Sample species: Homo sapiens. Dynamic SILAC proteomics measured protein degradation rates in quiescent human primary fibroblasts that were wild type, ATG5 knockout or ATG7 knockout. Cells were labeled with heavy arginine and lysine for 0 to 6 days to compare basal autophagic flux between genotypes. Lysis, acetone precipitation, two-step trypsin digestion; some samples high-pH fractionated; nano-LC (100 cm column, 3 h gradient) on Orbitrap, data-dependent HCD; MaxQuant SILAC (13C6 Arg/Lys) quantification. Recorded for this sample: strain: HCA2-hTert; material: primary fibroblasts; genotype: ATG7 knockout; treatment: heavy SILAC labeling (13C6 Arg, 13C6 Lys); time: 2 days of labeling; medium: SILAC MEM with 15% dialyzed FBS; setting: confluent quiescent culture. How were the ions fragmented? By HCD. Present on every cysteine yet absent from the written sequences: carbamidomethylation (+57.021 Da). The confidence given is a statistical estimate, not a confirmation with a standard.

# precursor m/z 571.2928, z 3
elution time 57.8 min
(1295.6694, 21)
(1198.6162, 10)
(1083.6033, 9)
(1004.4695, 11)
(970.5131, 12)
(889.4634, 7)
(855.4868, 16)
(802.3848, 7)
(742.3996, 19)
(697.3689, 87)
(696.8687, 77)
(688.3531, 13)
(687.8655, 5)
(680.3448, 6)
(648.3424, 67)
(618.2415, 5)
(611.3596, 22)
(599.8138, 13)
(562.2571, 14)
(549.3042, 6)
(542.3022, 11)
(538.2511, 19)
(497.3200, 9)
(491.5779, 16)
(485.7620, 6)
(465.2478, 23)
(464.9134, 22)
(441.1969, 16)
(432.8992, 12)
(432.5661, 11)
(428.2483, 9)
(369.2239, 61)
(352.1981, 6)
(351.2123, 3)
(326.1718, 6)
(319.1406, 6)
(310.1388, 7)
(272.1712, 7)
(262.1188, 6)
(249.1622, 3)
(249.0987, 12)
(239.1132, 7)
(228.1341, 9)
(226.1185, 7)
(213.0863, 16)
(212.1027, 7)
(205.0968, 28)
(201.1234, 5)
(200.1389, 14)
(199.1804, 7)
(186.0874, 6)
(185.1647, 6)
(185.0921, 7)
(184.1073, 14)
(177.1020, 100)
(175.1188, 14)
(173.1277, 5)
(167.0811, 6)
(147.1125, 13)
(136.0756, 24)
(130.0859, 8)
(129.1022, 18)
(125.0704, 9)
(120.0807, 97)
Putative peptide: GFNPPDLDIMNKPPR via the M+1 peak
Estimated confidence: 90%
Chemical formula: C76H119N21O22S | Cleavages seen: 13 of 14 | From protein: Sarcoplasmic/endoplasmic reticulum calcium ATPase 2 (ATP2A2, P16615) | Residues: 807-821 | Organism: Homo sapiens | Residues whose order the peaks leave open: G1-F2
Labelled peaks:
* 175.1188 = y1
* 272.1712 = y2
* 369.2239 = y3
* 497.3200 = y4
* 249.1622 = y4(2+)
* 611.3596 = y5
* 742.3996 = y6
* 855.4868 = y7
* 428.2483 = y7(2+)
* 970.5131 = y8
* 485.7620 = y8(2+)
* 1083.6033 = y9
* 542.3022 = y9(2+)
* 1198.6162 = y10
* 599.8138 = y10(2+)
* 1295.6694 = y11
* 648.3424 = y11(2+)
* 696.8687 = y12(2+)
* 464.9134 = y12(3+)
* 205.0968 = b2
* 319.1406 = b3
* 351.2123 = y3-18
* 352.1981 = y3-17
* 687.8655 = y12-18(2+)
* 688.3531 = y12-17(2+)
* 177.1020 = a2
* 184.1073 = int. NP-28
* 185.0921 = int. PD-28
* 212.1027 = int. NP
* 213.0863 = int. PD
* 262.1188 = int. FN
* 310.1388 = int. PPD
* 326.1718 = int. PDL
* 441.1969 = int. PDLD
* 538.2511 = int. PPDLD
* 120.0807 = Imm-F
* 465.2478 = y12(3+) M+1
* 697.3689 = y12(2+) M+1